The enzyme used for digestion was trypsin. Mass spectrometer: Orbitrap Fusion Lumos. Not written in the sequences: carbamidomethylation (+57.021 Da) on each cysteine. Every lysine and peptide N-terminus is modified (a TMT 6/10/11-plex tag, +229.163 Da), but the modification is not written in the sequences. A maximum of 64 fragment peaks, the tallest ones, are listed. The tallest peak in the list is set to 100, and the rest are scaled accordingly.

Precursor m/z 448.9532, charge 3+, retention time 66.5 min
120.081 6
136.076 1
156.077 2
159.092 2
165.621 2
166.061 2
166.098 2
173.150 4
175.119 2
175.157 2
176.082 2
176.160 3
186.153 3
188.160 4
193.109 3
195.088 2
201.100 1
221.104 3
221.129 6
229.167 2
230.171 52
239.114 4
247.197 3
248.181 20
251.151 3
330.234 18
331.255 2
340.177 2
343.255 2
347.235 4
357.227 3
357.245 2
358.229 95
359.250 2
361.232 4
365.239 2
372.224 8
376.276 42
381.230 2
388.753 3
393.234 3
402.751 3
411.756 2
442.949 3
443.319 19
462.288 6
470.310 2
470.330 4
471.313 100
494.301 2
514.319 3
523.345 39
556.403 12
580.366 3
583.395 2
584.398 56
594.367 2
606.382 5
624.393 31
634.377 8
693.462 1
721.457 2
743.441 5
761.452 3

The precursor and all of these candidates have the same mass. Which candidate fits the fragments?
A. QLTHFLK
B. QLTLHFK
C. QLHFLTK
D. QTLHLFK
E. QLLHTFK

Option E. Series b and y, matched ions: 3 for A, 5 for B, 3 for C, 4 for D and 11 for E.

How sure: 99%
Ions assigned: 120.08 immonium F | 221.10 internal-HT-H2O | 230.17 whole tag | 239.11 internal-HT | 251.15 internal-LH | 330.23 a1 | 358.23 b1 | 359.25 y1-NH3 | 361.23 b4^2+ | 372.22 y4-H2O^2+ | 376.28 y1 | 381.23 y4^2+ | 402.75 b5-H2O^2+ | 411.76 b5^2+ | 442.95 parent-H2O^3+ | 443.32 a2 | 471.31 b2 | 523.35 y2 | 556.40 a3 | 584.40 b3 | 606.38 y3-H2O | 624.39 y3 | 693.46 a4 | 721.46 b4 | 743.44 y4-H2O | 761.45 y4